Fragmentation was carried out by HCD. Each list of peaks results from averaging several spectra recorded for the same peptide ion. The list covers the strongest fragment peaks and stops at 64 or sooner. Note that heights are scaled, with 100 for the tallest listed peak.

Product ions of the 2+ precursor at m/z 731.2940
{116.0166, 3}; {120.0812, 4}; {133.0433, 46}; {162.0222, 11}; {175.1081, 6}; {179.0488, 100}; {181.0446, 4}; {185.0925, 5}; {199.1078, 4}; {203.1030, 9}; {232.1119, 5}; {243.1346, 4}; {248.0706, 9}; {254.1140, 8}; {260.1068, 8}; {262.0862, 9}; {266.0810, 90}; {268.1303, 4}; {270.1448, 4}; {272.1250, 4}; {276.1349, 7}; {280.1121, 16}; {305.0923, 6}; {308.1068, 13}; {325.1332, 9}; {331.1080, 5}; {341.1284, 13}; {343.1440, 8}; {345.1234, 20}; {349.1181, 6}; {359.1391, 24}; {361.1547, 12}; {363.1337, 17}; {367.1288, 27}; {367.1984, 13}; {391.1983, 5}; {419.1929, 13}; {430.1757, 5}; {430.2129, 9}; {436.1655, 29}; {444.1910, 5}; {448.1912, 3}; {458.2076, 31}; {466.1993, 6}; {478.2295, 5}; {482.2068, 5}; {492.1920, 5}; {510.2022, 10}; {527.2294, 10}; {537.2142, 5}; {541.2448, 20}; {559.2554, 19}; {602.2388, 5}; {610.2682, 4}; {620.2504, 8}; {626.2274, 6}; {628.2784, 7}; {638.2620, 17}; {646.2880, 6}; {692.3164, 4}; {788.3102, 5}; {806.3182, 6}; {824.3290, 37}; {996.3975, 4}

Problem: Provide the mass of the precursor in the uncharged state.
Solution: Computed: 1460.573 Da. Method: (m/z − 1.00728) × 2.

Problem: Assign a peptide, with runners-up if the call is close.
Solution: TTC(cam)FQPTC(cam)VTSC(cam)
Assignment confidence: very strong, 99%

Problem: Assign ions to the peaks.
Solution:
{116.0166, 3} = ?; {120.0812, 4} = immonium F; {133.0433, 46} = immonium C(cam); {162.0222, 11} = ?; {175.1081, 6} = a2; {179.0488, 100} = y1; {181.0446, 4} = ?; {185.0925, 5} = b2-H2O; {199.1078, 4} = PT internal; {203.1030, 9} = b2; {232.1119, 5} = C(cam)V-CO internal; {243.1346, 4} = ?; {248.0706, 9} = y2-H2O; {254.1140, 8} = ?; {260.1068, 8} = C(cam)V internal; {262.0862, 9} = TC(cam) internal; {266.0810, 90} = y2; {268.1303, 4} = ?; {270.1448, 4} = ?; {272.1250, 4} = ?; {276.1349, 7} = FQ internal; {280.1121, 16} = C(cam)F-CO internal; {305.0923, 6} = ?; {308.1068, 13} = C(cam)F internal; {325.1332, 9} = ?; {331.1080, 5} = ?; {341.1284, 13} = PTC(cam)-H2O internal; {343.1440, 8} = TC(cam)V-H2O internal; {345.1234, 20} = b3-H2O; {349.1181, 6} = y3-H2O; {359.1391, 24} = PTC(cam) internal; {361.1547, 12} = TC(cam)V internal; {363.1337, 17} = b3; {367.1288, 27} = y3; {367.1984, 13} = ?; {391.1983, 5} = ?; {419.1929, 13} = ?; {430.1757, 5} = ?; {430.2129, 9} = ?; {436.1655, 29} = C(cam)FQ internal; {444.1910, 5} = ?; {448.1912, 3} = y4-H2O; {458.2076, 31} = PTC(cam)V internal; {466.1993, 6} = y4; {478.2295, 5} = ?; {482.2068, 5} = a4; {492.1920, 5} = b4-H2O; {510.2022, 10} = b4; {527.2294, 10} = ?; {537.2142, 5} = TC(cam)FQ internal; {541.2448, 20} = ?; {559.2554, 19} = PTC(cam)VT internal; {602.2388, 5} = ?; {610.2682, 4} = a5; {620.2504, 8} = b5-H2O; {626.2274, 6} = y5; {628.2784, 7} = ?; {638.2620, 17} = b5; {646.2880, 6} = PTC(cam)VTS internal; {692.3164, 4} = ?; {788.3102, 5} = ?; {806.3182, 6} = y7-H2O; {824.3290, 37} = y7; {996.3975, 4} = b8

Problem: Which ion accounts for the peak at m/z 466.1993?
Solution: That's y4 at m/z 466.1993, in other words the last 4 residues (VTSC), charge 1+.

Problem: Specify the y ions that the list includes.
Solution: y1, y2, y3, y4, y5 and y7.